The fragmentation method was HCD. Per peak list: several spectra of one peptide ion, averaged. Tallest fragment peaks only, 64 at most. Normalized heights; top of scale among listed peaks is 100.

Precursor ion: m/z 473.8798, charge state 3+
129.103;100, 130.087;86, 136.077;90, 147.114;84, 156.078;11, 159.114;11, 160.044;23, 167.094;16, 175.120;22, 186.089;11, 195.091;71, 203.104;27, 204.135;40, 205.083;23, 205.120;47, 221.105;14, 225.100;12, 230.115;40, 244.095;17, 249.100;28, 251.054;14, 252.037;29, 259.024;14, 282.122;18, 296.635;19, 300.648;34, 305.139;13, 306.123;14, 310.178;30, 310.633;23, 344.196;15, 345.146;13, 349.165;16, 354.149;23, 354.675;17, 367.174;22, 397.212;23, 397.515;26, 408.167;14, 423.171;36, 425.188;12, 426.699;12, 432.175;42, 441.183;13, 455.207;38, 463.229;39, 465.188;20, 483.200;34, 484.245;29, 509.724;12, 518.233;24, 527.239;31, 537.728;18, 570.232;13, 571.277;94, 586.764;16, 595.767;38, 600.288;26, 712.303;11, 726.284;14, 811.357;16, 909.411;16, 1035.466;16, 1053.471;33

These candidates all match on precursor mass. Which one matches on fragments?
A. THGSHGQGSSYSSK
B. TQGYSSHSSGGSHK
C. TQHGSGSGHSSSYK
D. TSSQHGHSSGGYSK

Select C (TQHGSGSGHSSSYK).

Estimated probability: 99%
Peak labels: 129.103 y1-H2O, 571.277 y5, 136.077 imm. Y, 130.087 y1-NH3, 147.114 y1, 195.091 int(HG), 230.115 b2, 595.767 y12++, 455.207 y9++, 1053.471 y11, 527.239 y11++, 310.178 y2, 484.245 y4, 397.515 y12+++, 518.233 y11-H2O++, 397.212 y3, 367.174 b3, 282.122 int(HGS), 354.675 y6++, 1035.466 y11-H2O, 909.411 y9, 349.165 b3-H2O, 167.094 int(HG-CO), 586.764 y12-H2O++, 426.699 y8++, 425.188 b9++, 225.100 int(HS), 712.303 b8